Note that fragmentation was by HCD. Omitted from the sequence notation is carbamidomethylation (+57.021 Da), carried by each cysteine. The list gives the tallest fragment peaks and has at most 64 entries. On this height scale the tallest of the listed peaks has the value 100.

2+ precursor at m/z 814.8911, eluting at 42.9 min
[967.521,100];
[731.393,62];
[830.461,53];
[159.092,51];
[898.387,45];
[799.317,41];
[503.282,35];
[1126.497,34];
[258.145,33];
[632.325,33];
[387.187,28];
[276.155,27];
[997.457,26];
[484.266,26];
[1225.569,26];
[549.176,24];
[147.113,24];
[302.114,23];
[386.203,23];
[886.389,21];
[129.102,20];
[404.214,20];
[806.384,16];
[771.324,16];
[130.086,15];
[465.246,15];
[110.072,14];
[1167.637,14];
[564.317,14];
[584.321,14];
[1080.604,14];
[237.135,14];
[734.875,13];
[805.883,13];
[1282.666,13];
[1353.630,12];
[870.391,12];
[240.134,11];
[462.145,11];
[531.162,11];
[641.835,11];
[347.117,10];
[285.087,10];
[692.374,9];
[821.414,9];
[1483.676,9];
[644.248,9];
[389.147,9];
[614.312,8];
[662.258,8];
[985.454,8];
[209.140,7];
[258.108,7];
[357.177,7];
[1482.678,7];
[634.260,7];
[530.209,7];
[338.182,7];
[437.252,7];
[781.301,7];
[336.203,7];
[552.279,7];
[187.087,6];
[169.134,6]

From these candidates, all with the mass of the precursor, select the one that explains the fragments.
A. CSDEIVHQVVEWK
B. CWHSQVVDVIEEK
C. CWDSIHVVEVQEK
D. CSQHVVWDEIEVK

Select C (CWDSIHVVEVQEK). b and y ions that find a matching peak: 3 for A, 8 for B, 26 for C and 3 for D.

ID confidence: near certain, 99%
Assignments: y1 147.113, y2 276.155, y3 404.214, y4 503.282, y5 632.325, y6 731.393, y7 830.461, y8 967.521, y8(2+) 484.266, y9 1080.604, y10 1167.637, y10(2+) 584.321, y11 1282.666, y11(2+) 641.835, y12(2+) 734.875, b2 347.117, b3 462.145, b4 549.176, b5 662.258, b6 799.317, b7 898.387, b8 997.457, b9 1126.497, b10 1225.569, b11 1353.630, b12 1482.678, y1-H2O 129.102, y1-NH3 130.086, y2-H2O 258.145, y3-H2O 386.203, y3-NH3 387.187, y5-H2O 614.312, b4-H2O 531.162, b5-H2O 644.248, b6-H2O 781.301, a6 771.324, a7 870.391, parent-H2O(2+) 805.883, parent-NH3(2+) 806.384, HV-CO internal 209.140, HV internal 237.135, QE internal 258.108, WD internal 302.114, HVV internal 336.203, SIH internal 338.182, EVQ internal 357.177, WDS internal 389.147, SIHV internal 437.252, HVVE internal 465.246, Imm-H 110.072, Imm-W 159.092, b12 iso1 1483.676